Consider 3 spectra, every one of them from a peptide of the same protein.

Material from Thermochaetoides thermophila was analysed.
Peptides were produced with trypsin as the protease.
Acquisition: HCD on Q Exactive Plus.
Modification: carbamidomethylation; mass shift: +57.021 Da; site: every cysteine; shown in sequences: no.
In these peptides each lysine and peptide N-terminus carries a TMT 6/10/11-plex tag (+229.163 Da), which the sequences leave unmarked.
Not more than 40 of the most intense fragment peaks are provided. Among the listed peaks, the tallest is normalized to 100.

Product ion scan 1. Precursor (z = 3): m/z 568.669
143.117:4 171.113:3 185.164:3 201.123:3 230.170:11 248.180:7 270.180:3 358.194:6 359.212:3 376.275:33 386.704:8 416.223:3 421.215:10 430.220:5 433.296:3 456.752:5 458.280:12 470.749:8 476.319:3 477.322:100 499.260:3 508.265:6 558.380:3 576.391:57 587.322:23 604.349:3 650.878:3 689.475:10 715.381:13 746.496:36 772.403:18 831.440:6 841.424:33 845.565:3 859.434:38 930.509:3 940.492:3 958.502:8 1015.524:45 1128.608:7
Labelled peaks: 477.322 y2; 576.391 y3; 1015.524 b8; 859.434 b6; 746.496 y5; 841.424 b6-H2O; 376.275 y1; 587.322 b3; 772.403 b5; 715.381 b4; 458.280 b2; 230.170 tag ion; 689.475 y4; 958.502 b7; 1128.608 b9; 831.440 a6; 143.117 int. GL-CO; 940.492 b7-H2O; 359.212 b1; 171.113 int. GL; 845.565 y6; 930.509 a7; 270.180 int. VGL; 201.123 int. VT; 558.380 y3-H2O
Peptide matches:
* EVEQGSVGLVTK (near certain)

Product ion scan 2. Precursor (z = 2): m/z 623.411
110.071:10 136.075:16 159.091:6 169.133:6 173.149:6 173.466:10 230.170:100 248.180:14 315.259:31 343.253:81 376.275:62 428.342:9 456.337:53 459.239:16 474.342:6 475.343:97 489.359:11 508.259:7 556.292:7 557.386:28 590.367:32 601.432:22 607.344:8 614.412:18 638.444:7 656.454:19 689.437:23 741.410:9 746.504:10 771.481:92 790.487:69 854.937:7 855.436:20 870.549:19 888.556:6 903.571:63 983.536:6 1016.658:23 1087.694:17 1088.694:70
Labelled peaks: 230.170 tag ion; 475.343 y2; 771.481 b5; 343.253 b1; 790.487 y5; 903.571 y6; 376.275 y1; 456.337 b2; 590.367 y3; 315.259 a1; 557.386 b3; 689.437 y4; 656.454 b4; 870.549 b6; 614.412 precursor-H2O++; 428.342 a2; 638.444 b4-H2O
Peptide matches:
* LITVDVK (near certain)

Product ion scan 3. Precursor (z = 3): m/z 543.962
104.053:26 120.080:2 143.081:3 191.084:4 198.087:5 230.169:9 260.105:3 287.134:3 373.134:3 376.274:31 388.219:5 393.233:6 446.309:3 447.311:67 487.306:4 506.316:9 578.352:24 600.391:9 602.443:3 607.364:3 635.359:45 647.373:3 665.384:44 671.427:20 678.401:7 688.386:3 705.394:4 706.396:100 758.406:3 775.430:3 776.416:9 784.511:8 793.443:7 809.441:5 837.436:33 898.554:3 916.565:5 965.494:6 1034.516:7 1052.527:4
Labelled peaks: 706.396 b4; 447.311 y2; 635.359 b3; 665.384 y4; 837.436 b5; 376.274 y1; 104.053 immonium M; 578.352 y3; 506.316 b2; 776.416 y5-NH3; 230.169 tag ion; 1034.516 b7-H2O; 793.443 y5; 678.401 a4; 393.233 b1; 965.494 b6; 809.441 a5; 388.219 y5-H2O++; 1052.527 b7; 260.105 int. MQ; 607.364 a3; 775.430 y5-H2O; 688.386 b4-H2O; 647.373 y4-H2O
Peptide matches:
* YLEAMQSMAK (near certain)

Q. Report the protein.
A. Prohibitin-like protein (CTHT_0006590, G0RYG3, Chaetomium thermophilum).

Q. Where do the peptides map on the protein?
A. EVEQGSVGLVTK (88-99), LITVDVK (121-127), YLEAMQSMAK (281-290).

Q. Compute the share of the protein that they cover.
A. Residues covered: 29; residues in the protein: 361; coverage: 8%.